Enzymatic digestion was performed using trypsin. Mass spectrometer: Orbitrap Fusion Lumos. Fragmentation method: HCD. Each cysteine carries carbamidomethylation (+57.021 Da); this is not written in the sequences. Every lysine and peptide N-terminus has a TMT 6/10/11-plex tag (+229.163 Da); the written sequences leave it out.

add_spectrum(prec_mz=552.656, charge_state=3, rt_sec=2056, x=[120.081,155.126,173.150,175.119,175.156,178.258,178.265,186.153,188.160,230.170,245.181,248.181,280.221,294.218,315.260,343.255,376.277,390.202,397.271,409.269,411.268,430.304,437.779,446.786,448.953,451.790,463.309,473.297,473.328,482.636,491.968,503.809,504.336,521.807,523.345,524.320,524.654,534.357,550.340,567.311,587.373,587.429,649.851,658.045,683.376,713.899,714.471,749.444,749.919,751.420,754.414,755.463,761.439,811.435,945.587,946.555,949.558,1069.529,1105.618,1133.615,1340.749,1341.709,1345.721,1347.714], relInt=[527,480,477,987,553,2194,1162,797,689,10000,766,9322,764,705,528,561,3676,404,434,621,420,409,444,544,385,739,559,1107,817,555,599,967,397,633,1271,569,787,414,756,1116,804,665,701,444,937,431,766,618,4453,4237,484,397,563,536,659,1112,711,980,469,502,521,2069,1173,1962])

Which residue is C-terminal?
Lysine (K).

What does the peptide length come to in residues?
Number of residues: 10.

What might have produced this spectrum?
KGGGSGACFK
Assignment confidence: almost certain
Other contenders: -

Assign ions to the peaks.
120.081  immonium F
230.170  tag ion
294.218  b1²⁺
376.277  y1
523.345  y2
567.311  b8²⁺
587.429  b1
683.376  y3
754.414  y4
811.435  y5
1069.529  y9
1105.618  a8
1133.615  b8